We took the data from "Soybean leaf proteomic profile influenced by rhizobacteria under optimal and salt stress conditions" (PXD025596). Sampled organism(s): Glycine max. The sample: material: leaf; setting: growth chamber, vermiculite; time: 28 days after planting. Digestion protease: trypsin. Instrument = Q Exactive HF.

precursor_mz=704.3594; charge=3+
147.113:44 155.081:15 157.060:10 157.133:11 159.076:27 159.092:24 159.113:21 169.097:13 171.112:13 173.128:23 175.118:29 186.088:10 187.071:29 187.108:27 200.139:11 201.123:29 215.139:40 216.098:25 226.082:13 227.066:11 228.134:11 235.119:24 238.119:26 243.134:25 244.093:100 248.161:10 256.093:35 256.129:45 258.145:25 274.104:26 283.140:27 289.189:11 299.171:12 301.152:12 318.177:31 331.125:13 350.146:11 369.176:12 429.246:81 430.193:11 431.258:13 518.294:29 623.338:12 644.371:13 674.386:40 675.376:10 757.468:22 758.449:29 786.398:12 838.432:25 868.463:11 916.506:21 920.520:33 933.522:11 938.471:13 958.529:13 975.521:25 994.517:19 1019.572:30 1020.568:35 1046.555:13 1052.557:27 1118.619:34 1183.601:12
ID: VSNEIANLSHATEQVSLGNK
Certainty: 99%
PTMs: none
Formula: C88H147N27O33
Explained intensity: 19%
Backbone bonds with an ion: 10 of 19
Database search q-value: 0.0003
Stretches of unproven order: V1-S2, I5-S9, T12-V15, G18-N19
Peak identities: {"147.11": "y1+", "318.18": "y3+", "518.29": "y5+", "283.14": "b3-H2O+", "187.11": "b2+", "975.52": "y9+", "159.11": "a2+", "169.10": "b2-H2O+", "431.26": "y4+", "1046.56": "y10+", "1183.60": "y11+", "301.15": "b3+", "430.19": "b4+"}